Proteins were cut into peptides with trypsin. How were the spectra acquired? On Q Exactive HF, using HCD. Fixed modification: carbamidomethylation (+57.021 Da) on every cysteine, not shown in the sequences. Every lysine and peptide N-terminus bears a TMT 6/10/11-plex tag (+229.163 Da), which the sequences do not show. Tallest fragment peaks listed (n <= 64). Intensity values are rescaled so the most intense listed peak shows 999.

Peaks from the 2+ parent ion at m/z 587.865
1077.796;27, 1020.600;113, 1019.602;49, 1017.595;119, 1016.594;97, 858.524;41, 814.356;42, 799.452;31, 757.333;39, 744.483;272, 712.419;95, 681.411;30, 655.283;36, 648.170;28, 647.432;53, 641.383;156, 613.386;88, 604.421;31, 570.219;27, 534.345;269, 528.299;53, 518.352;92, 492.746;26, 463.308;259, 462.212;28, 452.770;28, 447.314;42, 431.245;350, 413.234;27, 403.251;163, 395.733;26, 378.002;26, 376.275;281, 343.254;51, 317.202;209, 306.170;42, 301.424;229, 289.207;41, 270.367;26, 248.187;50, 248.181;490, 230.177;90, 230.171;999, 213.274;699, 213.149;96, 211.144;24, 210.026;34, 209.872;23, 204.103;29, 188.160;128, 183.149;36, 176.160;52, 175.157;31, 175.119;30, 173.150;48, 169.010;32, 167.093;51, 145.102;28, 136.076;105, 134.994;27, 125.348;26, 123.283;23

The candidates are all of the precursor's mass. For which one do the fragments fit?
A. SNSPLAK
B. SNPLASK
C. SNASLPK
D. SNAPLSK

Candidate B, SNPLASK.

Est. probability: 0.99
Annotation:
- whole tag, 230.171
- b2, 431.245
- y1, 376.275
- y5, 744.483
- y3, 534.345
- y2, 463.308
- b1, 317.202
- a2, 403.251
- b4, 641.383
- b5, 712.419
- a4, 613.386
- y4, 647.432
- b3, 528.299
- a1, 289.207
- y6, 858.524
- b6, 799.452
- b2-H2O, 413.234